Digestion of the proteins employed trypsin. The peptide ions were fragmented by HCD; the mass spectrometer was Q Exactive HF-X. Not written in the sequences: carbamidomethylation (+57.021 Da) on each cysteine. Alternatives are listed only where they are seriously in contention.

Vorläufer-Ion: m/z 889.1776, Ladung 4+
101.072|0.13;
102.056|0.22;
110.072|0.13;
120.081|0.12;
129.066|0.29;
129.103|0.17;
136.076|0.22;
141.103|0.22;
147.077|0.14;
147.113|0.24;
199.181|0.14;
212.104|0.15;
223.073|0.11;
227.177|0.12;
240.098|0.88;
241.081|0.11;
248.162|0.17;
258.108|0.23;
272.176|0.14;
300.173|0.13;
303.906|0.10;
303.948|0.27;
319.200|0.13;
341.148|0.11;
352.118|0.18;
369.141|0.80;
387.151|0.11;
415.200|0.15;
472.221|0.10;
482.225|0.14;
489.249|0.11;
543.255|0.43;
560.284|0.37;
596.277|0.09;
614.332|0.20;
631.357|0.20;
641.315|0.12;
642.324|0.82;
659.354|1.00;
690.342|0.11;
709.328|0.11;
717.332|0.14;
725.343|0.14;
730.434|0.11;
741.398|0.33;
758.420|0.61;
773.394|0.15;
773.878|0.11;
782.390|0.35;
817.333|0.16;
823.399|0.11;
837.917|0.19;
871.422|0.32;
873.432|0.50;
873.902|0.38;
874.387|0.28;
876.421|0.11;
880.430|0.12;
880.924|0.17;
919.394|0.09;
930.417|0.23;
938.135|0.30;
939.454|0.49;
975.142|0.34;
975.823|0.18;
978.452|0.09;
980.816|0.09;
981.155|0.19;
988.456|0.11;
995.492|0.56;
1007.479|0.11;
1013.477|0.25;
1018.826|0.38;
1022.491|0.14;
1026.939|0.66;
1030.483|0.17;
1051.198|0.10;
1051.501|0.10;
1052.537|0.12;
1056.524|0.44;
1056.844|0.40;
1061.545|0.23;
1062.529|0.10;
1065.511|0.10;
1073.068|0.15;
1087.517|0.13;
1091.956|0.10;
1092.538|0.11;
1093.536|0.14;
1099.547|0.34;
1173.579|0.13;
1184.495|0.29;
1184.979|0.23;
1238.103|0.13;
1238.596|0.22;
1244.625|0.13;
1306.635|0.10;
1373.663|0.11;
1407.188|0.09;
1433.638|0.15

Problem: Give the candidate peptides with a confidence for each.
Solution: EQELNQSIHENEILMAELEELDKQNQEATK
Estimated probability: 99%

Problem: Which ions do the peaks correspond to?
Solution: b2-H2O = 240.098, b3-H2O = 369.141, y17^2+ = 995.492, y15^2+ = 873.432, y27^3+ = 1056.524, y26^3+ = 1018.826, y28^3+ = 1099.547, y22^3+ = 871.422, y24^3+ = 938.135, y1 = 147.113, b2 = 258.108, b21-NH3^2+ = 1238.596, a1 = 102.056, y25^3+ isotope = 981.155, y14^2+ = 837.917, y2 = 248.162, y1-H2O = 129.103, b12-H2O = 1433.638, y13^2+ = 773.394, b4-H2O = 482.225, imm Q = 101.072, y21^2+ = 1238.103, y20^2+ = 1173.579, y3 = 319.200, imm H = 110.072, b3 = 387.151, y6 = 690.342, b2-NH3 = 241.081, y22^2+ = 1306.635, b5-H2O = 596.277, y25^3+ = 980.816

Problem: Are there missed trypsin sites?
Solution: The sequence shows 1: after K23.

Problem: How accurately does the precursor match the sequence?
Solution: The error is -2.2 ppm, given a calculated m/z of 889.1795.

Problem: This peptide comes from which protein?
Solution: Thyroid hormone receptor interactor 11 (Trip11, B2RY51), residues 480 to 509.

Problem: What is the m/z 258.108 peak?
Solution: m/z 258.108 is b2: the first 2 residues (EQ), charge 1+.